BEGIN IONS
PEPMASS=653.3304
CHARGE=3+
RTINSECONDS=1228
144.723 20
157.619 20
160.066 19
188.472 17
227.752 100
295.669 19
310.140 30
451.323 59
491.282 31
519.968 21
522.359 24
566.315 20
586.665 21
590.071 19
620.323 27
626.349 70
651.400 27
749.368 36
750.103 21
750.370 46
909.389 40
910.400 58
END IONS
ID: [+304.2071]-DAEEC[+57.0215]PETAEAK[+304.2071], firm
Formula: C69[13C]14H134N16[15N]4O31S
Monoisotopic mass: 1956.9596 Da
Matched intensity: 33%
Backbone bonds with an ion: 7 of 11
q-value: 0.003
Order not fixed by the main ion series: D1-A2, P6-A9
Peak annotations: y1 at 451.32 | b2 at 491.28 | y2 at 522.36 | b3 at 620.32 | y3 at 651.40 | b4 at 749.37 | b5 at 909.39

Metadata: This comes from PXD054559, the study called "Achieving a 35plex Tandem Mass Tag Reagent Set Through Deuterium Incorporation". The sample under study is from Homo sapiens. Recorded for this sample: material: cells. enzyme=trypsin. Fragmentation type: HCD.